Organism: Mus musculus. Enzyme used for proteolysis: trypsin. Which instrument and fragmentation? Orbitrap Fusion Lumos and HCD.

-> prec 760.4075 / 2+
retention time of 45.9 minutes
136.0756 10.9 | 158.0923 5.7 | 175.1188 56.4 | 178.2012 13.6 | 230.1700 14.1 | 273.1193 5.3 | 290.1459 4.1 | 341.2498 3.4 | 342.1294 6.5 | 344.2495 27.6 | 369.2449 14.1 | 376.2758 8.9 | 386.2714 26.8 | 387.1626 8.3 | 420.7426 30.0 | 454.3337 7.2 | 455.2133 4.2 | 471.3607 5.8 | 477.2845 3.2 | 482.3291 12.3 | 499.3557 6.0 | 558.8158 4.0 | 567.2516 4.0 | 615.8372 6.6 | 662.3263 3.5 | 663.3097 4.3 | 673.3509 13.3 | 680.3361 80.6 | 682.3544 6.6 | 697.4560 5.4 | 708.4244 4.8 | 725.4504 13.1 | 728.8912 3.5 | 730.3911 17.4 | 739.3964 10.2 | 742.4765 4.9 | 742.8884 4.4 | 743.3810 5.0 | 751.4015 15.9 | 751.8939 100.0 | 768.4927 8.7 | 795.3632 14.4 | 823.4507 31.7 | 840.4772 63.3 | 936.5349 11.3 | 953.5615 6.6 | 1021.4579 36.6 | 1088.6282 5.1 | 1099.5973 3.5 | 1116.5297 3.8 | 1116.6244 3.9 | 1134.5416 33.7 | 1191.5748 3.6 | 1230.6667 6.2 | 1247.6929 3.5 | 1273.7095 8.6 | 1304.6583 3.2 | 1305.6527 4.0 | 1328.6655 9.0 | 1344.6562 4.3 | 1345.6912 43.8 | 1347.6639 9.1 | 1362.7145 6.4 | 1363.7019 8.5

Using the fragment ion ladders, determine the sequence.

For precursor m/z 760.4075 and charge 2+: neutral mass 1518.800 Da.

Stepping through the y ions from the C-terminus, beginning from water plus a proton (19.018):
y1 175.1188: +156.1010 = R
y2 290.1459: +115.0271 = D
y4 567.2516: +277.1057 = possibly N + Y (order not shown)
y5 680.3361: +113.0845 = L/I
y6 795.3632: +115.0271 = D
y8 1021.4579: +226.0947 = possibly E + P (order not shown)
y9 1134.5416: +113.0837 = L/I
From the last y ion up to MH+: 385.27 = R with the terminal +229.16

Stepping through the b ions from the N-terminus, beginning from a proton (1.007):
b1 386.2714: +385.2641 = R with the terminal +229.16
b2 499.3557: +113.0843 = L/I
b4 725.4504: +226.0947 = possibly E + P (order not shown)
b5 840.4772: +115.0268 = D
b6 953.5615: +113.0843 = L/I
b7 1116.6244: +163.0629 = Y
b8 1230.6667: +114.0423 = N
b9 1345.6912: +115.0245 = D
Interval from the last b ion to the full peptide (MH+ less H2O): 156.11 = R

Combined: [+229.1629]-RL<gap 226.0947>DLYNDR. These steps give only the mass of each gap. Mass does not tell L from I, so L stands for either.

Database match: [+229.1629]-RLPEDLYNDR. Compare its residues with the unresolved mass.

226.0947: PE, 226.095 by calculation
Calculated mass 1518.799 Da; observed 1518.800 Da.

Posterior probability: 99%
Peak annotations:
- 751.8939: precursor-NH3^2+
- 680.3361: y5
- 840.4772: b5
- 175.1188: y1
- 1345.6912: b9
- 1021.4579: y8
- 1134.5416: y9
- 823.4507: b5-NH3
- 420.7426: b5^2+
- 386.2714: b1
- 751.4015: precursor-H2O^2+
- 795.3632: y6
- 230.1700: tag ion
- 673.3509: b9^2+
- 725.4504: b4
- 482.3291: b2-NH3
- 936.5349: b6-NH3
- 136.0756: Y immonium
- 1328.6655: b9-NH3
- 387.1626: y3-NH3
- 953.5615: b6
- 615.8372: b8^2+
- 342.1294: internal-PED
- 1230.6667: b8
- 499.3557: b2
- 471.3607: a2
- 158.0923: y1-NH3
- 697.4560: a4
- 273.1193: y2-NH3
- 1088.6282: a7
- 708.4244: b4-NH3
- 663.3097: y5-NH3
- 455.2133: internal-LPED
- 290.1459: y2
- 567.2516: y4
- 558.8158: b7^2+
- 1116.6244: b7
- 1116.5297: y9-H2O
- 662.3263: y5-H2O
- 1099.5973: b7-NH3
- 477.2845: b6^2+